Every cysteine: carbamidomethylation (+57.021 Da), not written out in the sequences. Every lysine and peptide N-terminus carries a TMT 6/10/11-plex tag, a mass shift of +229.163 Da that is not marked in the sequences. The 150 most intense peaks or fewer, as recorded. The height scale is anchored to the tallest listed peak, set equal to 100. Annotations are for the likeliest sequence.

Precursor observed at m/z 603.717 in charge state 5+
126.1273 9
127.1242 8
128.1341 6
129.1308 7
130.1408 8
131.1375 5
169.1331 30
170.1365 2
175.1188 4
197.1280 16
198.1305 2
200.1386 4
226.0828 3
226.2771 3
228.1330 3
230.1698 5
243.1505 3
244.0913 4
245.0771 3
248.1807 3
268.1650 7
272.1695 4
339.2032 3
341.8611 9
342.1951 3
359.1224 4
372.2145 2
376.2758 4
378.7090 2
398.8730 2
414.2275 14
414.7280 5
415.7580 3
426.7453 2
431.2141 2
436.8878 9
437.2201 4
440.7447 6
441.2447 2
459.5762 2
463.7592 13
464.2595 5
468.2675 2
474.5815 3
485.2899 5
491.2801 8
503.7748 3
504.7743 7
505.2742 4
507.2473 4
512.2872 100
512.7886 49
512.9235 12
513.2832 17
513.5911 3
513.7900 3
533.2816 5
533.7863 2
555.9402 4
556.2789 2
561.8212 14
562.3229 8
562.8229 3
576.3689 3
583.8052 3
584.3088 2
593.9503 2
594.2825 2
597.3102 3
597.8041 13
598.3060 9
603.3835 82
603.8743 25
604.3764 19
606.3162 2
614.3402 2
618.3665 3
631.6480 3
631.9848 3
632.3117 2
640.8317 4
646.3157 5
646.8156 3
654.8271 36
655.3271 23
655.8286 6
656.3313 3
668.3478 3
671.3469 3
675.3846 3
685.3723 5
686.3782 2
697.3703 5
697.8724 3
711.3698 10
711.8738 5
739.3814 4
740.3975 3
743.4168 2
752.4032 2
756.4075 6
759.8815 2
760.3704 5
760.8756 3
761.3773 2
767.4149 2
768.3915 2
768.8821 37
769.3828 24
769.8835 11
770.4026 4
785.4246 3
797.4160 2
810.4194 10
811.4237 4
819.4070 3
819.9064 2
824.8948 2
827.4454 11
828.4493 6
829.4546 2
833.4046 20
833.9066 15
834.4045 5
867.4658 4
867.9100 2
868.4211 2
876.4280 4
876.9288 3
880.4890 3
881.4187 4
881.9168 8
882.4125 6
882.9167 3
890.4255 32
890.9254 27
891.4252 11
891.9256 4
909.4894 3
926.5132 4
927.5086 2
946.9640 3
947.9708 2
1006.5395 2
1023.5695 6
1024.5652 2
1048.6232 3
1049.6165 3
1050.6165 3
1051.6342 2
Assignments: 512.2872 is y(10)²⁺, 512.7886 is y(10)²⁺ iso1, 768.8821 is b(11)²⁺, 654.8271 is b(9)²⁺, 890.4255 is b(13)²⁺, 169.1331 is internal VP-CO, 890.9254 is b(13)²⁺ iso1, 769.3828 is b(11)²⁺ iso1, 655.3271 is b(9)²⁺ iso1, 833.4046 is b(12)²⁺, 197.1280 is internal VP, 833.9066 is b(12)²⁺ iso1, 561.8212 is y(11)²⁺, 414.2275 is y(8)²⁺, 463.7592 is y(9)²⁺, 597.8041 is b(8)²⁺, 512.9235 is b(11)³⁺, 769.8835 is b(11)²⁺ iso2, 827.4454 is y(8), 891.4252 is b(13)²⁺ iso2, 810.4194 is y(8)-NH3, 711.3698 is b(10)²⁺, 436.8878 is b(9)³⁺, 126.1273 is tag reporter, 341.8611 is y(10)³⁺, 598.3060 is b(8)²⁺ iso1, 881.9168 is b(13)-NH3²⁺, 130.1408 is tag reporter, 562.3229 is y(11)²⁺ iso1, 127.1242 is tag reporter, 504.7743 is b(6)²⁺, 129.1308 is tag reporter, 268.1650 is internal PVA, 828.4493 is y(8) iso1, 128.1341 is tag reporter, 655.8286 is b(9)²⁺ iso2, 1023.5695 is y(10), 440.7447 is b(5)²⁺, 756.4075 is y(7), 882.4125 is b(13)-NH3²⁺ iso1, 131.1375 is tag reporter, 711.8738 is b(10)²⁺ iso1, 646.3157 is b(9)-NH3²⁺, 414.7280 is y(8)²⁺ iso1, 533.2816 is b(7)²⁺, 834.4045 is b(12)²⁺ iso2, 485.2899 is y(4), 464.2595 is y(9)²⁺ iso1, 230.1698 is intact tag, 685.3723 is y(6), 760.3704 is b(11)-NH3²⁺, 437.2201 is b(9)³⁺ iso1, 272.1695 is y(2), 505.2742 is b(6)²⁺ iso1, 244.0913 is internal EN, 200.1386 is internal NL-CO, 811.4237 is y(8)-NH3 iso1, 739.3814 is y(7)-NH3, 926.5132 is y(9), 175.1188 is y(1), 881.4187 is b(13)-H2O²⁺, 555.9402 is b(12)³⁺, 891.9256 is b(13)²⁺ iso3, 880.4890 is b(5), 882.9167 is b(13)-NH3²⁺ iso2, 631.6480 is b(14)³⁺, 909.4894 is y(9)-NH3, 228.1330 is internal NL, 646.8156 is b(9)-NH3²⁺ iso1, 668.3478 is y(6)-NH3, 339.2032 is internal PVAA, 245.0771 is internal DE, 597.3102 is y(5)-NH3, 760.8756 is b(11)-NH3²⁺ iso1, 562.8229 is y(11)²⁺ iso2, 342.1951 is y(10)³⁺ iso1, 631.9848 is b(14)³⁺ iso1, 618.3665 is y(12)²⁺, 946.9640 is b(14)²⁺, 503.7748 is y(10)-NH3²⁺, 656.3313 is b(9)²⁺ iso3, 243.1505 is y(4)²⁺, 226.0828 is internal EN-H2O, 675.3846 is y(13)²⁺, 474.5815 is b(10)³⁺, 743.4168 is b(4), 614.3402 is y(5), 556.2789 is b(12)³⁺ iso1, 170.1365 is internal VP-CO iso1, 468.2675 is y(4)-NH3, 824.8948 is b(12)-NH3²⁺, 829.4546 is y(8) iso2, 1006.5395 is y(10)-NH3, 593.9503 is b(13)³⁺, 594.2825 is b(13)³⁺ iso1, 441.2447 is b(5)²⁺ iso1, 797.4160 is y(15)²⁺, 759.8815 is b(11)-H2O²⁺, 1024.5652 is y(10) iso1, 533.7863 is b(7)²⁺ iso1, 198.1305 is internal VP iso1, 372.2145 is b(4)²⁺, 927.5086 is y(9) iso1, 378.7090 is y(7)²⁺, 398.8730 is b(8)³⁺, 686.3782 is y(6) iso1, 761.3773 is b(11)-NH3²⁺ iso2
First choice: VREEHQGENLDENLVPVAAAEGRPR
Est. probability: 99%
Modifications: only the fixed ones; Intensity explained: 77%; Taxon: Homo sapiens; Residues the ladder does not order: V1-E4, G22-R23

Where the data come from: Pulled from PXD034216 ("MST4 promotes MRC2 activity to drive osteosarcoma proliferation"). Organism(s): Homo sapiens. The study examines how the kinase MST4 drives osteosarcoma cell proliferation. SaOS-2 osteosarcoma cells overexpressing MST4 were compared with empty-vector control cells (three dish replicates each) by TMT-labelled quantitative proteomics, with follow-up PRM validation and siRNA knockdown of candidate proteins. Sample conditions: strain: SaOS-2; material: osteosarcoma cells; tmt mix: MST4 overexpression and empty vector control, three replicates each. Enzymatic digestion was performed using trypsin. Mass spectrometer: Orbitrap Fusion. Fragmentation method: HCD.